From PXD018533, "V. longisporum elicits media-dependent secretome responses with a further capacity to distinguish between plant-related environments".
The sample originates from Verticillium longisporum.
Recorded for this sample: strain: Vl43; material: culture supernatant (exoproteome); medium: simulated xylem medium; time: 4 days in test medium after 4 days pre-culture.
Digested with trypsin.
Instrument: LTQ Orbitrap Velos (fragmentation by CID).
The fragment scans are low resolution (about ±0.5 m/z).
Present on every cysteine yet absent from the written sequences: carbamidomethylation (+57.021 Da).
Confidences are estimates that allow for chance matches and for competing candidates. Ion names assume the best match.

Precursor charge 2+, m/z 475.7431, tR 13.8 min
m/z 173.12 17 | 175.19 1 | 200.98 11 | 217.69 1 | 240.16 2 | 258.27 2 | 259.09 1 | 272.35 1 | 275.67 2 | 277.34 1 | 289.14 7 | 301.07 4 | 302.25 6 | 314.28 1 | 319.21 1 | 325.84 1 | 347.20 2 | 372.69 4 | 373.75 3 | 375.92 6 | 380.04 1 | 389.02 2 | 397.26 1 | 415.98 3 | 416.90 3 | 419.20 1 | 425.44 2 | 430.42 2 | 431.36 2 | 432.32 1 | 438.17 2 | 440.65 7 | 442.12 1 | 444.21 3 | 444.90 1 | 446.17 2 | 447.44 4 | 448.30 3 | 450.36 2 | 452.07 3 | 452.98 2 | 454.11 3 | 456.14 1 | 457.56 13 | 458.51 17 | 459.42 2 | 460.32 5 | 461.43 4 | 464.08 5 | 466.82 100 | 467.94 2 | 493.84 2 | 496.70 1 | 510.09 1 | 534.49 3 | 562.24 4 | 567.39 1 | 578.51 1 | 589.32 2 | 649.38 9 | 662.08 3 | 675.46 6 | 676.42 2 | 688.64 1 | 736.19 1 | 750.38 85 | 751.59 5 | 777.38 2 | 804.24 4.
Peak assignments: 289.14 -> y3; 562.24 -> y6; 649.38 -> y7; 750.38 -> y8; 200.98 -> b2; 302.25 -> b3; 804.24 -> b9; 173.12 -> a2; 466.82 -> precursor-H2O++
Interpretation: SITSDGTAAK
Match confidence: confident, 99%
Theoretical neutral mass: 949.4716 Da; Precursor error: +0.0 ppm; Share of listed intensity explained: 60%; Cleavages seen: 5 of 9; Observed mass: 949.472 Da; Order not fixed by the main ion series: S1-I2, D5-T7